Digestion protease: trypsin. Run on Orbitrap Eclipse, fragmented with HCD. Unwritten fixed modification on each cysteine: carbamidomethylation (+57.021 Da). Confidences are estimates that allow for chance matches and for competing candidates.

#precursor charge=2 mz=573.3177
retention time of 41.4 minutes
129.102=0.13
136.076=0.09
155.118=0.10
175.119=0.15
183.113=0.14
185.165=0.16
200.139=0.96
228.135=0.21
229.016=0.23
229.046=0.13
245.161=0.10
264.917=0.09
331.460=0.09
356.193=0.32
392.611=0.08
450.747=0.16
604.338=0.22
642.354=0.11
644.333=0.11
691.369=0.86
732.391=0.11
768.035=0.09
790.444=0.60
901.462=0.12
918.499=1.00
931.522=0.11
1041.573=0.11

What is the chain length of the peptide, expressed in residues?
It has 11 residues.

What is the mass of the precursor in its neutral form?
In daltons, 1144.621, from (m/z − 1.00728) × 2.

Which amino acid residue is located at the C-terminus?
Arginine, R.

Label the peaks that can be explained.
m/z 918.50: y(9)
m/z 200.14: a(2)
m/z 691.37: y(7)
m/z 790.44: y(8)
m/z 356.19: b(3)
m/z 604.34: y(6)
m/z 228.14: b(2)
m/z 450.75: y(9)-H2O++
m/z 175.12: y(1)
m/z 901.46: y(9)-NH3

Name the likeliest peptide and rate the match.
NIQVSSGTLAR, confident